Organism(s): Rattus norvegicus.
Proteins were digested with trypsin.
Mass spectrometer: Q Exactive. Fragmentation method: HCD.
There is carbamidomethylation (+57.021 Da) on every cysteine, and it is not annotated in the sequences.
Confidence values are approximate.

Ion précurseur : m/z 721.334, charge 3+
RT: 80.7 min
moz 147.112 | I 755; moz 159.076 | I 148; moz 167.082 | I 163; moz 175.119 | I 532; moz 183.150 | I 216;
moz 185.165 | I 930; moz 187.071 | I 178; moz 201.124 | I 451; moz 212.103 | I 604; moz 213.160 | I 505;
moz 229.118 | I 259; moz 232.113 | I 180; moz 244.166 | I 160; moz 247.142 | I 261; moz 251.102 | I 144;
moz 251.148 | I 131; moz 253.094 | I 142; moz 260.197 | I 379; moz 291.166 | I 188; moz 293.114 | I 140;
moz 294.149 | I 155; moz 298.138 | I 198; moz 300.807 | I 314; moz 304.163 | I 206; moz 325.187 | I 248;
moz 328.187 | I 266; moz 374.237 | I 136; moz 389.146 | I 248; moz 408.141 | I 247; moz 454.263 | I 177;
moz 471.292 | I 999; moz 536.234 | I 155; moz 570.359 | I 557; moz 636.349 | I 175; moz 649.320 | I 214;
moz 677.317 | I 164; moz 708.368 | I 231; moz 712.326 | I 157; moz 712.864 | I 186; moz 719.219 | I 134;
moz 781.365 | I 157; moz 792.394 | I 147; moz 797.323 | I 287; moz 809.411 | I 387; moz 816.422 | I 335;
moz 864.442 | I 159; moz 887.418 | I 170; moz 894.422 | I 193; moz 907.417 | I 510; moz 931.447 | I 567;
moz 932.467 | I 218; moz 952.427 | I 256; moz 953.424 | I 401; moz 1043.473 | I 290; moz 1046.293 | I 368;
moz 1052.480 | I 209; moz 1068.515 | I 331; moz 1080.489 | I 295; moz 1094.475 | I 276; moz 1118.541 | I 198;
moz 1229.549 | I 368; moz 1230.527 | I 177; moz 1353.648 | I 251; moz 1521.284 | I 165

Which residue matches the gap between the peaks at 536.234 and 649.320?
The interval measures 113.086 and matches leucine or isoleucine (L/I), residue mass 113.084.

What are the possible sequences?
KYEDICPSTHN[Deamidated]MDVPNIK
ID confidence: 0.99

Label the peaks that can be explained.
- y1, 147.112
- y2, 260.197
- y3, 374.237
- y4, 471.292
- y5, 570.359
- y7, 816.422
- y8, 931.447
- y9, 1068.515
- y12, 1353.648
- y12^2, 677.317
- b4, 536.234
- b5, 649.320
- b9, 1094.475
- y4-NH3, 454.263
- int(PNI), 325.187
- int(DIC), 389.146
- int(YED), 408.141

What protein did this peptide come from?
Eukaryotic translation initiation factor 5A-1 (Eif5a, Q3T1J1), residues 68 to 85 (shared; other genes: 2).